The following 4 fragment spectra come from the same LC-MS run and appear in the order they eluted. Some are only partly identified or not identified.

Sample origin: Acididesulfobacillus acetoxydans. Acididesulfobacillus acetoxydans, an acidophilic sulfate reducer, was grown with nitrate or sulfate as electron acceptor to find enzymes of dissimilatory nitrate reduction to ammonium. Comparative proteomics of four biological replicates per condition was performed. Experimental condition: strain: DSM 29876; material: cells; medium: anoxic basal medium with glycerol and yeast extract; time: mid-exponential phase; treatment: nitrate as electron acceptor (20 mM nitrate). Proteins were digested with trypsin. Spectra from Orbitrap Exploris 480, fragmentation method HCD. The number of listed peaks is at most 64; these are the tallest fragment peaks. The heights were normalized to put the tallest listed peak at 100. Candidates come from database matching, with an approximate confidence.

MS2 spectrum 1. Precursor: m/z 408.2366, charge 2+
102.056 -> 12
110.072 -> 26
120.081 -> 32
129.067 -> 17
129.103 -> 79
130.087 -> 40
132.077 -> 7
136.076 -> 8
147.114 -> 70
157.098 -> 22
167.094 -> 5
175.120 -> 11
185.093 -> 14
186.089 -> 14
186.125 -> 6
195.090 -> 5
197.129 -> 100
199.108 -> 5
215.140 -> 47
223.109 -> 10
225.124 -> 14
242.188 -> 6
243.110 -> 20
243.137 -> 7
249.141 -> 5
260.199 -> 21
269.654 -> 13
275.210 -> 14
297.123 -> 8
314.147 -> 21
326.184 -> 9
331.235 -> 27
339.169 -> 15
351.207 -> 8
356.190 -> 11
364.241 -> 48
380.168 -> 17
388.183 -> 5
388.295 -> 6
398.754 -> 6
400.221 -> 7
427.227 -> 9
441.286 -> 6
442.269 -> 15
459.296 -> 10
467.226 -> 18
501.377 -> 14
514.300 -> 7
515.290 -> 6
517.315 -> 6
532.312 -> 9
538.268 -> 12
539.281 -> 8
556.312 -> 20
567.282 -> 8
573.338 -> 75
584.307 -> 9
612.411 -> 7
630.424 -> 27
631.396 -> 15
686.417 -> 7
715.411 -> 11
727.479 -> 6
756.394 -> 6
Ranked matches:
1) EINQAIK [99%]
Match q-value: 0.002
Organism: Acididesulfobacillus acetoxydans
Peak annotations: 129.103 is y1-H2O, 573.338 is y5, 147.114 is y1, 215.140 is a2, 130.087 is y1-NH3, 331.235 is y3, 314.147 is NQA internal, 260.199 is y2, 556.312 is y5-NH3, 467.226 is b4-H2O, 339.169 is b3-H2O, 442.269 is y4-NH3, 225.124 is b2-H2O, 538.268 is b5-H2O, 102.056 is a1, 459.296 is y4, 686.417 is y6, 243.137 is b2, 242.188 is y2-H2O, 441.286 is y4-H2O
Probable second peptide in the scan: SPELLKK/2 at m/z 407.76, with 185.093 is b2, 275.210 is y2, 388.295 is y3, 501.377 is y4, 630.424 is y5, 727.479 is y6

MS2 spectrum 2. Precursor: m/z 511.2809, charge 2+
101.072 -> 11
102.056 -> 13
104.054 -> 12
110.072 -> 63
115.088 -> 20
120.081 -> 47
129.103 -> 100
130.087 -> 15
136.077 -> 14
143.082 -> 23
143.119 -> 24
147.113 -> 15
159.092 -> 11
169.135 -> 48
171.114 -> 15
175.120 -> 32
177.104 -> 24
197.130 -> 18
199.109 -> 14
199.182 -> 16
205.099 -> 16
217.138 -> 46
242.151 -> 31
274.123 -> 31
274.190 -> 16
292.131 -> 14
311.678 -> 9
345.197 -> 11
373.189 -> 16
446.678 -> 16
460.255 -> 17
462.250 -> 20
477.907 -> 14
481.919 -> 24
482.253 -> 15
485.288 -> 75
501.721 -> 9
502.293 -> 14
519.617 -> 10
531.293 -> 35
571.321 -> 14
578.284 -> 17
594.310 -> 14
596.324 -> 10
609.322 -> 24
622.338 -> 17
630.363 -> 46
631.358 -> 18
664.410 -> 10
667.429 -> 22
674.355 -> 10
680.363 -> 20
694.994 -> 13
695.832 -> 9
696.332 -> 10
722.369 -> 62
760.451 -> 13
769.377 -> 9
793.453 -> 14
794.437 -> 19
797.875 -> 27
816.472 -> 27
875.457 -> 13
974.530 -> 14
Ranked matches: unidentified

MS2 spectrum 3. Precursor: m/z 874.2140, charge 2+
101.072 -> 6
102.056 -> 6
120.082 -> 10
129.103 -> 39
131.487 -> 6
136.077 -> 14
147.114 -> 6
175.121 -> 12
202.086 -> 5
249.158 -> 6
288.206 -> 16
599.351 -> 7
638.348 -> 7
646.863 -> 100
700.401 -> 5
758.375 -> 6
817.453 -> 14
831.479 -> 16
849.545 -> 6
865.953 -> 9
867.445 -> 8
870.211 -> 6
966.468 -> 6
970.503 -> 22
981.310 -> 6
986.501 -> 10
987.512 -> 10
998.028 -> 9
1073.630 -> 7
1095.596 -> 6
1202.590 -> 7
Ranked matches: unknown

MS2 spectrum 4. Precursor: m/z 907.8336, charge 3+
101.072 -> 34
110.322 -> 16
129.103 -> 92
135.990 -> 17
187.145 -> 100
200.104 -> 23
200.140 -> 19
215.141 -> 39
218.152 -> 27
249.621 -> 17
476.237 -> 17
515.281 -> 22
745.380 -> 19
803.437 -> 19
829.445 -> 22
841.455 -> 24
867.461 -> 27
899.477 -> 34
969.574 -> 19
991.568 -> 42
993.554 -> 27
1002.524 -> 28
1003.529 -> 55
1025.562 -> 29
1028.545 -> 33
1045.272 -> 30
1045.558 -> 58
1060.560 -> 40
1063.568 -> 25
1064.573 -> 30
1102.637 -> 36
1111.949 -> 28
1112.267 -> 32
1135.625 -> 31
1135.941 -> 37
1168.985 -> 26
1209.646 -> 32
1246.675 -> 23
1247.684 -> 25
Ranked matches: unknown